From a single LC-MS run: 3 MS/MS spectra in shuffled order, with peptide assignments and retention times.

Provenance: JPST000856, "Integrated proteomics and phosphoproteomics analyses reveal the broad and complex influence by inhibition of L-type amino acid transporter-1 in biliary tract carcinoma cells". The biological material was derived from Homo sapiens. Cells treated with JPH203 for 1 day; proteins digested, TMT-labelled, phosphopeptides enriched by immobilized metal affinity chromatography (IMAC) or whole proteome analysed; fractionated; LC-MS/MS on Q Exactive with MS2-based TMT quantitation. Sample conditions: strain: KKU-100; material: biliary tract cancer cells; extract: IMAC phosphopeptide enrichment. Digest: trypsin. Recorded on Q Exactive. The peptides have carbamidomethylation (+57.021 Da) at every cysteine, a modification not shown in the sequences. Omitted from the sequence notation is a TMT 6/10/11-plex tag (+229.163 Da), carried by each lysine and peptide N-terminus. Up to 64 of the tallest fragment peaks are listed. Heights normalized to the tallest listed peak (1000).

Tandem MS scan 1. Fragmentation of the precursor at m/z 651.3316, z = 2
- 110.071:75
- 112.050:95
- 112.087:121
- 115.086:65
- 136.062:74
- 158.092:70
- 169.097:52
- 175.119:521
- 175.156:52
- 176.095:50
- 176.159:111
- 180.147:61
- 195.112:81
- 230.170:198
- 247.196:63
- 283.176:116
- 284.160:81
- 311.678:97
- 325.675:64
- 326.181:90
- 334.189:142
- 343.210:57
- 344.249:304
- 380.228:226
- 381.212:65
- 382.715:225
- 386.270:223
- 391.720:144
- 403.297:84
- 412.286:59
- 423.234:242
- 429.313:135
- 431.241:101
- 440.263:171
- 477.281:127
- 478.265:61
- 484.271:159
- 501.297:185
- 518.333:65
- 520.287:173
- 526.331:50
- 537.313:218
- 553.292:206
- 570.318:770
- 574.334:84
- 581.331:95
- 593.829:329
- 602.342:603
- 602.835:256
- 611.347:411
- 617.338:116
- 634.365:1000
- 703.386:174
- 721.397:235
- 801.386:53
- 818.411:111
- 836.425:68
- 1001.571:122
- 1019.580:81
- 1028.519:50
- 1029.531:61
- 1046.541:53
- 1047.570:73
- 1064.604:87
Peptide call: RDS(ph)PPPPAR (prob. 0.99)
Fragment annotation: imm R-NH3 (112.087), y1-NH3 (158.092), PA internal (169.097), y1 (175.119), PP internal (195.112), intact tag (230.170), y3-NH3 (326.181), b4-H3PO4++ (334.189), y3 (343.210), b5-H3PO4++ (382.715), b1 (386.270), y4-NH3 (423.234), b6-H3PO4++ (431.241), y4 (440.263), b2-NH3 (484.271), b2 (501.297), y5-NH3 (520.287), y5 (537.313), b3-H3PO4 (570.318), p-H3PO4++ (602.342), y6-NH3 (617.338), y6 (634.365), y7-H3PO4 (703.386), y8-H3PO4 (818.411)
tR = 28.6 min

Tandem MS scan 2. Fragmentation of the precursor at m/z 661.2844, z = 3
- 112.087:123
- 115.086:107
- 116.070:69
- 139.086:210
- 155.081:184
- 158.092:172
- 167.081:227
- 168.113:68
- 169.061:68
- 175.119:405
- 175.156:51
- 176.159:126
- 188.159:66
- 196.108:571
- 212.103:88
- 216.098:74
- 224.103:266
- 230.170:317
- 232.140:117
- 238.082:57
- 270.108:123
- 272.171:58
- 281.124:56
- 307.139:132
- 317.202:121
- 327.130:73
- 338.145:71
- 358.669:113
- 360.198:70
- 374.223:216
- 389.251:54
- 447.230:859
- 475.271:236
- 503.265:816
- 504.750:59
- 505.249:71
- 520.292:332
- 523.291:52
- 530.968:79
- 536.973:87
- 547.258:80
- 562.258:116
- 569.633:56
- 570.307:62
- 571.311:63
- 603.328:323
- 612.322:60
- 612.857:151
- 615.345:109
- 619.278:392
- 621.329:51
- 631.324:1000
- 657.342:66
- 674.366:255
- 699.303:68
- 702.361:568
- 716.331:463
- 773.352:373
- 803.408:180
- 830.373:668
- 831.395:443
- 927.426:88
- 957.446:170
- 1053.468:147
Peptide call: SGEQAEGS(ph)PGGPGDSQGR (prob. 0.99)
Fragment annotation: imm R-NH3 (112.087), PG internal (155.081), y1-NH3 (158.092), y1 (175.119), PGG internal (212.103), SQ internal (216.098), intact tag (230.170), y2 (232.140), PGD internal (270.108), b1 (317.202), GPGD internal (327.130), y7++ (358.669), y3 (360.198), b2 (374.223), y4 (447.230), a3 (475.271), b3 (503.265), y5 (562.258), a4 (603.328), y6 (619.278), b4 (631.324), a5 (674.366), y7-NH3 (699.303), b5 (702.361), y7 (716.331), y8 (773.352), a6 (803.408), y9 (830.373), b6 (831.395), y10 (927.426), b8-H3PO4 (957.446), y12-H3PO4 (1053.468)
tR = 31.7 min

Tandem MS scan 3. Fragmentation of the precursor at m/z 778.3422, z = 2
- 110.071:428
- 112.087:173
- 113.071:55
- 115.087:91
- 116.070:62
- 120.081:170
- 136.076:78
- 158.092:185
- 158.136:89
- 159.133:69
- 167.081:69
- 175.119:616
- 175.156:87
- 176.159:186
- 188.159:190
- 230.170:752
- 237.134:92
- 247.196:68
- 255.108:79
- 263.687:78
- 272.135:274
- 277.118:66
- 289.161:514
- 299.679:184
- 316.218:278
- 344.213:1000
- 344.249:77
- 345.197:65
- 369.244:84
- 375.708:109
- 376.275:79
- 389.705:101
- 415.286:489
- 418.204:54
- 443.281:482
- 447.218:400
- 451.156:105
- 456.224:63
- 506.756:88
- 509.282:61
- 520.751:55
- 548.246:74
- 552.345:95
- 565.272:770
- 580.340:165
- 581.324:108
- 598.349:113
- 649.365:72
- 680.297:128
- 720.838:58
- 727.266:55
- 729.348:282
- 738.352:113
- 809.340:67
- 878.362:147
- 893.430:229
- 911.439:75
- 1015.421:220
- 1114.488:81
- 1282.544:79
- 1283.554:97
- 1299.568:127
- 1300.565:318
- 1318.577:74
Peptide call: NVHS(ph)EDFENR (prob. 0.99)
Fragment annotation: imm H (110.071), imm R-NH3 (112.087), imm F (120.081), y1-NH3 (158.092), y1 (175.119), intact tag (230.170), VH internal (237.134), y2-NH3 (272.135), FE internal (277.118), y2 (289.161), a1 (316.218), b1 (344.213), b5-H3PO4++ (389.705), a2 (415.286), y3 (418.204), b2 (443.281), b6-H3PO4++ (447.218), b7-H3PO4++ (520.751), y4-NH3 (548.246), a3 (552.345), y4 (565.272), b3 (580.340), b4-H3PO4 (649.365), y5 (680.297), p-H3PO4++ (729.348), y6 (809.340), y7-H3PO4 (878.362), b6-H3PO4 (893.430), y8-H3PO4 (1015.421), y9-H3PO4 (1114.488)
tR = 40.0 min